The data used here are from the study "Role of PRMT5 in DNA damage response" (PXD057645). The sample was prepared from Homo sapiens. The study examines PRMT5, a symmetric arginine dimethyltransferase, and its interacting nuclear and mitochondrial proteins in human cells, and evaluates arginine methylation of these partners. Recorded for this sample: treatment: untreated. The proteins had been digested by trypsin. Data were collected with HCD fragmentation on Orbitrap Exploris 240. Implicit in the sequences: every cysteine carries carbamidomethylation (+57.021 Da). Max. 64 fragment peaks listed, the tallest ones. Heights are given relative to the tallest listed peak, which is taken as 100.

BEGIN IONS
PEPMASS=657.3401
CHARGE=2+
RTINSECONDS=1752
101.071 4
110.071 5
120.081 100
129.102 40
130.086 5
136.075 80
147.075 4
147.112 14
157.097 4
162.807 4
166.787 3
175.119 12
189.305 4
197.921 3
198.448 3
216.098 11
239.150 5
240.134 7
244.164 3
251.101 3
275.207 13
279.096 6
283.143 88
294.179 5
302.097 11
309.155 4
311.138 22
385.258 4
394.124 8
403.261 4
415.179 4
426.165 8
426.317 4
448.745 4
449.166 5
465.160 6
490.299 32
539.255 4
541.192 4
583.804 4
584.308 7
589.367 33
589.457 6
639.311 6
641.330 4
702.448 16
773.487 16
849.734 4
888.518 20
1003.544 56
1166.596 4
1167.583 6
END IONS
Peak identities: y1+ 147.112, y2+ 275.207, y3+ 403.261, y4+ 490.299, y5+ 589.367, y6+ 702.448, y7+ 773.487, y8+ 888.518, y9+ 1003.544, y10+ 1166.596, y10++ 583.804, b2+ 311.138, b3+ 426.165, b4+ 541.192, y1-H2O+ 129.102, y1-NH3+ 130.086, a2+ 283.143, internal SQ 216.098, internal YD-CO 251.101, internal YD 279.096, internal DDA 302.097, internal YDD 394.124, internal DDAI 415.179, internal YDDA 465.160, Imm-Q 101.071, Imm-F 120.081, Imm-Y 136.075
Assignment: FYDDAIVSQKK
Match confidence: 0.99
Monoisotopic mass: 1312.6663 Da | Precursor mass error: -0.5 ppm | Cleavages seen: 10 of 10 | Source protein: U5 small nuclear ribonucleoprotein 200 kDa helicase (SNRNP200, O75643) | Precursor neutral mass: 1312.666 Da | Residues the ladder does not order: none